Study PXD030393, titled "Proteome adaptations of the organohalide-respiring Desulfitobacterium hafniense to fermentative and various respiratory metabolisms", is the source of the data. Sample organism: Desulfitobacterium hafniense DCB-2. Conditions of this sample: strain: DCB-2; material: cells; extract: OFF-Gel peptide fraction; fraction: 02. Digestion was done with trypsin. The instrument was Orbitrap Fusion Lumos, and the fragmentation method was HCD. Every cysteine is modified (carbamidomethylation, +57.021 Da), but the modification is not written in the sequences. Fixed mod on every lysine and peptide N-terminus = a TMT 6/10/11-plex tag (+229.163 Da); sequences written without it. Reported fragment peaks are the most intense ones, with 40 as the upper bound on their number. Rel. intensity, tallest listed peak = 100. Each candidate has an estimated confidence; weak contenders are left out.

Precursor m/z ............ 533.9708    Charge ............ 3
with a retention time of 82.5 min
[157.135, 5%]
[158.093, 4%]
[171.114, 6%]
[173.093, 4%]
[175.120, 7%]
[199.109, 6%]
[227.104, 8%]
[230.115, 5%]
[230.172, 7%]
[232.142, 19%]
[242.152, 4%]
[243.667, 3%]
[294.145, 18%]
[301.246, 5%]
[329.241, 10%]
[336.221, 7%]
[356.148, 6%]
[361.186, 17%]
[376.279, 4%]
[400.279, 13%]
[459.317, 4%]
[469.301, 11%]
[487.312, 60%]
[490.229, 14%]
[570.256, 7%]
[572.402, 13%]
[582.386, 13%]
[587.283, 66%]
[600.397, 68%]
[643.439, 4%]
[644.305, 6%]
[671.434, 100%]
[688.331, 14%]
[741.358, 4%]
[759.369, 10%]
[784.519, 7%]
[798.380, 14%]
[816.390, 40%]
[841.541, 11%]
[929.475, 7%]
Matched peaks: {"671.434": "b5", "600.397": "b4", "587.283": "y5", "487.312": "b3", "816.390": "y8", "232.142": "y2", "294.145": "y5 2+", "361.186": "y3", "688.331": "y6", "798.380": "y8-H2O", "490.229": "y4", "400.279": "b2", "582.386": "b4-H2O", "572.402": "a4", "469.301": "b3-H2O", "841.541": "b7", "759.369": "y7", "329.241": "b1", "227.104": "internal PE", "570.256": "y5-NH3", "175.120": "y1", "230.172": "whole tag", "929.475": "y9", "784.519": "b6", "199.109": "internal TP", "356.148": "internal PEE", "171.114": "internal LG", "301.246": "a1", "230.115": "internal GAT", "158.093": "y1-NH3", "643.439": "a5", "459.317": "a3", "173.093": "internal AT", "242.152": "internal ALG", "741.358": "y7-H2O"}
ID: VASIALGATPEEGR [secure, 99%]
Modifications: only the fixed ones
Formula: C66[13C]4H119N18[15N]O23
Error: +4.7 ppm
Explained intensity: 96%
Cleavages seen: 13 of 13
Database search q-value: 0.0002
Residues the ladder does not order: none